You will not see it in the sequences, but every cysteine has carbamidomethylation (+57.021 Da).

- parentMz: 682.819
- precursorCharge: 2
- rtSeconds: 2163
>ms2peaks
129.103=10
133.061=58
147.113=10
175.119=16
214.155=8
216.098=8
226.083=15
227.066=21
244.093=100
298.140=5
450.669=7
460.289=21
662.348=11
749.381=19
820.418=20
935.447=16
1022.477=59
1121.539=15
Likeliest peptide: DQVSDASSDLTAR (secure, 99%)
Modifications: none
Chemical formula: C53H89N17O25
Explained intensity: 77%
Bond coverage: 8 of 12
Taxon: Equus caballus
Precursor neutral mass: 1363.623 Da
Residues the ladder does not order: D1-Q2, S8-D9, L10-A12
Identified fragments: 244.093 is b2, 1022.477 is y10, 460.289 is y4, 227.066 is b2-17, 820.418 is y8, 749.381 is y7, 935.447 is y9, 175.119 is y1, 226.083 is b2-18, 1121.539 is y11, 662.348 is y6, 216.098 is a2

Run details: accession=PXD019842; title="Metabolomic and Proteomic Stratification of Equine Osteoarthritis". This one is from Equus caballus. Synovial fluid from horses with varying osteoarthritis severity was analysed by label-free proteomics, both native and after ProteoMiner depletion. The study aims to find protein markers that stratify osteoarthritis severity. Experimental condition: material: synovial fluid; extract: ProteoMiner depleted. The digestion used trypsin. Acquisition was done on Q Exactive.